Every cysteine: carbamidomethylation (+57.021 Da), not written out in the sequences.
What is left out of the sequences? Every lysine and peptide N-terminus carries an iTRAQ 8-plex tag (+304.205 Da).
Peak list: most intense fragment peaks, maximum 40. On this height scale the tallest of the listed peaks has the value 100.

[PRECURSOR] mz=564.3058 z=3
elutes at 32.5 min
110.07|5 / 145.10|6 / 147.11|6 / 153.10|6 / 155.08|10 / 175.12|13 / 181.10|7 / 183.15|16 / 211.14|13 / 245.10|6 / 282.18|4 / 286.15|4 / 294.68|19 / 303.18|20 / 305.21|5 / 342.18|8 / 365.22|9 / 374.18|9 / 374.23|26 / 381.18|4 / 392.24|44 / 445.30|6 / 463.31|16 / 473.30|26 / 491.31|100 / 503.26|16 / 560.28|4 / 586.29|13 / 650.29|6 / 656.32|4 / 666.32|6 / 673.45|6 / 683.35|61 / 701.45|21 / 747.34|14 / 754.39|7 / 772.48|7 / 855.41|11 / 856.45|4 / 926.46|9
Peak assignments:
| m/z | ion |
|---|---|
| 175.12 | y_1 +R |
| 303.18 | y_2 +Q |
| 503.26 | y_4 +AE |
| 650.29 | y_5 +M[Oxidation] |
| 747.34 | y_6 +P |
| 374.18 | y_6 2+ |
| 392.24 | b_1 +S |
| 491.31 | b_2 +V |
| 701.45 | b_4 +PL |
| 772.48 | b_5 +A |
| 286.15 | y_2-NH3 |
| 586.29 | y_5-CH4SO |
| 683.35 | y_6-CH4SO |
| 342.18 | y_6-CH4SO 2+ |
| 754.39 | y_7-CH4SO |
| 926.46 | y_9-CH4SO |
| 473.30 | b_2-H2O |
| 463.31 | a_2 |
| 673.45 | a_4 |
| 183.15 | int. PL-CO |
| 211.14 | int. PL |
| 245.10 | int. PM[Oxidation] |
| 282.18 | int. PLA |
Best hit: SVPLATAPM[Oxidation]AEQR
Confidence: 0.99
Mods: oxidation on M9 | Theoretical neutral mass: 1689.9027 Da | Bonds covered: 9 of 12 | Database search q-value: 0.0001 | Measured neutral mass: 1689.896 Da | Residues whose order the peaks leave open: P3-L4, T6-A7, A10-E11

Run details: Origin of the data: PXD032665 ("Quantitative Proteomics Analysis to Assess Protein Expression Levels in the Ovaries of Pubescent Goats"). The sample was obtained from Capra hircus. Conditions of this sample: strain: Anhui white goat; material: ovary; itraq mix: prepubertal and pubertal ovaries. Protein cleavage by trypsin. Analysis was carried out on Q Exactive HF.